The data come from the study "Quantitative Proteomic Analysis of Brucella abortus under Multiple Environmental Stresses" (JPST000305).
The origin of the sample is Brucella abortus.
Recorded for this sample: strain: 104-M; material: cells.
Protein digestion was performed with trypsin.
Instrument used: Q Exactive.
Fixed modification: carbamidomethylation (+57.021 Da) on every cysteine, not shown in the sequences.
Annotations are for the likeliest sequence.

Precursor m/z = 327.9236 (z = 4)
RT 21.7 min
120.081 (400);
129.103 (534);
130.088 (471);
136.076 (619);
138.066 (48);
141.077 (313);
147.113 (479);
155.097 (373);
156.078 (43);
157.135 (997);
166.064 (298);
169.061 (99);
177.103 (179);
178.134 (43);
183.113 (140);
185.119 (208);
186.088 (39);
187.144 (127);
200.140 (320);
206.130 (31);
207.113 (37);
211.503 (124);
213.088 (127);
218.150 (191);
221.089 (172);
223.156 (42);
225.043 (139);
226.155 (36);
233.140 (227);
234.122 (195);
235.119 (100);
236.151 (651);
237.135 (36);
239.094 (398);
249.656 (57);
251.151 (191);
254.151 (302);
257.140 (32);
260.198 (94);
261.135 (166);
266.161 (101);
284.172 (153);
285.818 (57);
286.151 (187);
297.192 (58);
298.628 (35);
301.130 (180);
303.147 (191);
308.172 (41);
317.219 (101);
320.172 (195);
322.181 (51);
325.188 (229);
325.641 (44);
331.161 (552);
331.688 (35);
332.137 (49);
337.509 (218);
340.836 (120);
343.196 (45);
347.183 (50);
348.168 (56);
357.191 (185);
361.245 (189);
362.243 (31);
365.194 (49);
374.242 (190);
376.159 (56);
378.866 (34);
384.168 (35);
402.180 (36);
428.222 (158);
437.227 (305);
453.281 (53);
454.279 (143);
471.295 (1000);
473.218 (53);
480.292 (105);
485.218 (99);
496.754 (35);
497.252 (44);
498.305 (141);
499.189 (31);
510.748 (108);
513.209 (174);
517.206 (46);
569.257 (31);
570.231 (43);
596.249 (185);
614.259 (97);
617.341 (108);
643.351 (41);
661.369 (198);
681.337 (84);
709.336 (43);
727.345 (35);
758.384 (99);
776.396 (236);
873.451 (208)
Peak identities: {"y1+": 147.113, "y2+": 260.198, "y3+": 361.245, "y4+": 498.305, "y4++": 249.656, "y5+": 661.369, "y6+": 776.396, "y7+": 873.451, "y7++": 437.227, "y8+++": 337.509, "b2+": 186.088, "y1-H2O+": 129.103, "y1-NH3+": 130.088, "y4-H2O+": 480.292, "y5-H2O++": 322.181, "y6-H2O+": 758.384, "y7-H2O++": 428.222, "y8-H2O++": 496.754, "b2-NH3+": 169.061, "int(NIH)": 365.194, "int(YHT-H2O)": 384.168, "int(YHT)": 402.180, "int(HPDY)": 513.209, "int(DYHT)": 517.206, "int(PDYHT)": 614.259, "int(PDYHTI)": 727.345, "Imm-Y": 136.076}
Top hit: ANIHPDYHTIK
Confidence: 0.99
Modifications: none
Theoretical neutral mass: 1307.6622 Da
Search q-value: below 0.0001
Protein: Large ribosomal subunit protein bL31 (rpmE, Q57BG4)
Species: Brucella abortus